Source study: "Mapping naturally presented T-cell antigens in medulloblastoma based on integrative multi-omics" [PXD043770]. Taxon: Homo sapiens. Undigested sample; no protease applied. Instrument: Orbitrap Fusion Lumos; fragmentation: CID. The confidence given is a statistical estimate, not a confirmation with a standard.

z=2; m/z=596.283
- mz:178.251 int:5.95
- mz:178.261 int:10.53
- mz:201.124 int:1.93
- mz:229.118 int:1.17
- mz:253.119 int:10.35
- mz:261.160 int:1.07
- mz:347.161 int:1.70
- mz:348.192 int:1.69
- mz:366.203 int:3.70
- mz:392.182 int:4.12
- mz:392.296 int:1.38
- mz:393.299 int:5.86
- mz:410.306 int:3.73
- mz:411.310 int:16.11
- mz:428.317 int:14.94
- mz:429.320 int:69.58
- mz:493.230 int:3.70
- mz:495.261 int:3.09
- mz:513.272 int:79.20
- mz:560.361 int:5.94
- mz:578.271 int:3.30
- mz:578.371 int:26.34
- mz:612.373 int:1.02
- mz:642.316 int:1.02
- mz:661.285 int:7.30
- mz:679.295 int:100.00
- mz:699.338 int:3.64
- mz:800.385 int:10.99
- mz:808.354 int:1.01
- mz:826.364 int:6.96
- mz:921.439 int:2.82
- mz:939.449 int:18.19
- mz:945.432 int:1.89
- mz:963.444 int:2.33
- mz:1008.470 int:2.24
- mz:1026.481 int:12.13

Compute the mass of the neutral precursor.
The m/z less the proton mass (1.00728), all multiplied by 2, is 1190.551 Da.

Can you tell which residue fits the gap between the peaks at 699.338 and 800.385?
That is a gap of 101.047, so it matches threonine (T) (residue mass 101.048).

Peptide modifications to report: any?
No reportable modification.

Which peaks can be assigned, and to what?
y2 at 253.119 | y3 at 366.203 | y4 at 513.272 | y5 at 642.316 | y6 at 699.338 | y7 at 800.385 | y8 at 963.444 | b2 at 229.118 | b3 at 392.182 | b4 at 493.230 | b6 at 679.295 | b7 at 826.364 | b8 at 939.449 | b9 at 1026.481 | y3-H2O at 348.192 | y4-H2O at 495.261 | y8-H2O at 945.432 | b6-H2O at 661.285 | b7-H2O at 808.354 | b8-H2O at 921.439 | b9-H2O at 1008.470 | a2 at 201.124 | int(FL) at 261.160

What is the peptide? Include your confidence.
DLYTGEFLSF [almost certain]

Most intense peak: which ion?
The annotation at m/z 679.295 is b6, which stands for the first 6 residues (DLYTGE), charge 1+.

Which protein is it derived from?
Astrotactin-2 (ASTN2, O75129), residues 1115 to 1124.

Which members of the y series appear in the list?
y2, y3, y4, y5, y6, y7 and y8.